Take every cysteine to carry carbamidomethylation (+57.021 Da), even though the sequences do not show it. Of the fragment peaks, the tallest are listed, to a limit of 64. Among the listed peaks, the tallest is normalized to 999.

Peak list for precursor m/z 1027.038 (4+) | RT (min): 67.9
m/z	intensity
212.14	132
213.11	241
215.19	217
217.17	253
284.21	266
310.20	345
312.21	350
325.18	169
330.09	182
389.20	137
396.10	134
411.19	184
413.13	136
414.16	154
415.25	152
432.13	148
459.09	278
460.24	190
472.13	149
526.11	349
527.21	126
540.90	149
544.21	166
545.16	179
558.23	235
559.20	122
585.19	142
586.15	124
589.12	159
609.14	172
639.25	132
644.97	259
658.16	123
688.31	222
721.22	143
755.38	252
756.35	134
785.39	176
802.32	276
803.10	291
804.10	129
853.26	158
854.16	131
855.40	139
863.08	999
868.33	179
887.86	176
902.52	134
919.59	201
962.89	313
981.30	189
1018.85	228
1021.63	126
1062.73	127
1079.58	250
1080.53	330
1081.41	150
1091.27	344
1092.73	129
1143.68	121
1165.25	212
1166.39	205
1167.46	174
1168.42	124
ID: LTLSELQGGSFTITNGGTFGSLMSTPILNSPQVGILGMHK with an M+1 precursor
Assignment confidence: tentative
Also possible: LTLSELQGGSFTITNGGTFGSLMSTPILNSPQ(deam)VGILGMHK (doubtful)
The extra dalton could be deamidation or an isotope peak.
Observed mass: 4104.123 Da (M+1 peak)
Assignments under the best match: 284.21 is y2; 472.13 is y4; 585.19 is y5; 755.38 is y7; 1079.58 is y10; 215.19 is b2; 544.21 is b5; 785.39 is b7; 962.89 is b19++; 310.20 is b3-H2O; 756.35 is y7 13C

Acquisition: Sample origin: Bacillus subtilis subsp. subtilis NCIB 3610 = ATCC 6051 = DSM 10. Sample details: strain: NCIB 3610; material: pellicle biofilm cells; time: 28 h. For digestion, trypsin was used. Fragmentation by HCD. Fragment m/z values are accurate only to about 0.5.